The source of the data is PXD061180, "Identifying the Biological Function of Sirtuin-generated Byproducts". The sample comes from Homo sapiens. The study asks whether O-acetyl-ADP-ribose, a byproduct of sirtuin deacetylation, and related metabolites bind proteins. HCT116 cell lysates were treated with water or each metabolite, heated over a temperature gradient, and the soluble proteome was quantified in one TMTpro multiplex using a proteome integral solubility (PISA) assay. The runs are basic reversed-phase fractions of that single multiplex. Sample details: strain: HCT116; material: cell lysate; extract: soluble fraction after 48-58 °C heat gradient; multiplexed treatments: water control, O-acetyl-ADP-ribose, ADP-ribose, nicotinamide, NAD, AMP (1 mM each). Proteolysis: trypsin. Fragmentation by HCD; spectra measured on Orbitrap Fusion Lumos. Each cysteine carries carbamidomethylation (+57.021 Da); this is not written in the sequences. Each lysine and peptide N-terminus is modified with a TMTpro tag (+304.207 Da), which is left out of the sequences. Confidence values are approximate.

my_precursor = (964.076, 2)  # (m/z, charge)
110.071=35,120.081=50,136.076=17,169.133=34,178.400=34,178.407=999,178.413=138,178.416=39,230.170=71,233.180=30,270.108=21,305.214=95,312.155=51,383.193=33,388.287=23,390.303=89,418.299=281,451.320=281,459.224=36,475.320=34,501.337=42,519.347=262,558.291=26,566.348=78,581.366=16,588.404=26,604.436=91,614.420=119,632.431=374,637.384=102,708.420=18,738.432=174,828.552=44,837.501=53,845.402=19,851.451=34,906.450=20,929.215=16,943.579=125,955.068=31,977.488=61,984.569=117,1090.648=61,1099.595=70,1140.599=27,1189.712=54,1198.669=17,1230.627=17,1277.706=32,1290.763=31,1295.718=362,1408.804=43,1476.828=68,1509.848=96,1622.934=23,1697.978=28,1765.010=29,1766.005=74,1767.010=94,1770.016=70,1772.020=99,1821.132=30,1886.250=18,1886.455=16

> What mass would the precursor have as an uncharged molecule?
Result 1926.137 Da; calc: (m/z − 1.00728) × 2.

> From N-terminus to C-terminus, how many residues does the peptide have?
12 amino acid residues.

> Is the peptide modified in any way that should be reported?
No reportable modification.

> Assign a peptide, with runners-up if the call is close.
ITLPVDFVTADK
Conf.: confident, 99%

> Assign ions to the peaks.
- 120.081: Imm-F
- 305.214: whole tag
- 312.155: internal-PVD
- 390.303: a1
- 418.299: b1
- 451.320: y1
- 459.224: internal-PVDF
- 501.337: b2-H2O
- 519.347: b2
- 558.291: internal-PVDFV
- 566.348: y2
- 604.436: a3
- 614.420: b3-H2O
- 632.431: b3
- 637.384: y3
- 738.432: y4
- 828.552: b5
- 837.501: y5
- 943.579: b6
- 955.068: parent-H2O++
- 984.569: y6
- 1090.648: b7
- 1099.595: y7
- 1189.712: b8
- 1198.669: y8
- 1277.706: y9-H2O
- 1290.763: b9
- 1295.718: y9
- 1408.804: y10
- 1476.828: b11
- 1509.848: y11

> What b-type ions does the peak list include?
b1, b2, b3, b5, b6, b7, b8, b9 and b11.

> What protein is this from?
Phosphoglycerate kinase 1 (PGK1, P00558), residues 280 to 291.

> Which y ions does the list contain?
y1, y2, y3, y4, y5, y6, y7, y8, y9, y10 and y11.

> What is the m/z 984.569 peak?
m/z 984.569 is labelled y6, which refers to the last 6 residues (FVTADK), charge 1+.